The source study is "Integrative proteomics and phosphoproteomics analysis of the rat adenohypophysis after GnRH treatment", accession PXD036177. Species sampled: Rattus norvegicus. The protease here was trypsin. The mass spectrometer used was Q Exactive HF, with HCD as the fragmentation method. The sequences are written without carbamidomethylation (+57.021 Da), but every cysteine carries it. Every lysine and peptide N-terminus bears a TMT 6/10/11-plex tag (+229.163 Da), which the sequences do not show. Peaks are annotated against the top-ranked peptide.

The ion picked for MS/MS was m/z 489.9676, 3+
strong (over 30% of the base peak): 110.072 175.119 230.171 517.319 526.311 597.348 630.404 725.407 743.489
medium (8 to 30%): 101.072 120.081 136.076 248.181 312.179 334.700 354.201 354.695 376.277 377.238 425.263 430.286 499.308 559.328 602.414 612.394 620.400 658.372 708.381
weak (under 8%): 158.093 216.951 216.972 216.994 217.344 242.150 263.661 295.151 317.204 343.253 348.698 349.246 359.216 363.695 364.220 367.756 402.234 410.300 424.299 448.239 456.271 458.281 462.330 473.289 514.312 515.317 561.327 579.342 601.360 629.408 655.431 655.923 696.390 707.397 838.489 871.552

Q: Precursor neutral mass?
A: Taking the proton mass 1.00728 off the m/z and then multiplying by 3 gives 1466.881 Da.

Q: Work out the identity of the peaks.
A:
y(1) +R 175.119
y(2) +H 312.179
y(3) +L 425.263
y(4) +T 526.311
y(4)^2 263.661
y(5) +A 597.348
y(6) +Q 725.407
y(7) +L 838.489
b(1) +S 317.204
b(2) +L 430.286
b(3) +S 517.319
b(4) +L 630.404
b(5) +L 743.489
b(6) +Q 871.552
y(1)-NH3 158.093
y(2)-NH3 295.151
y(5)-H2O 579.342
y(6)-H2O 707.397
y(6)-NH3 708.381
y(6)-H2O^2 354.201
y(6)-NH3^2 354.695
b(3)-H2O 499.308
b(4)-H2O 612.394
a(4) 602.414
int LQ 242.150
immonium Q 101.072
immonium H 110.072
tag ion 230.171

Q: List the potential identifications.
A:
1) SLSLLQATLHR [high]

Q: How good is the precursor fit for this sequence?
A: Calc. m/z 489.9663, error +2.6 ppm.

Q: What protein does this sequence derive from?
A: Dynactin subunit 1 (Dctn1, P28023), residues 658 to 668 (not unique: other genes encoding it, 1).

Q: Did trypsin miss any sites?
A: There are none.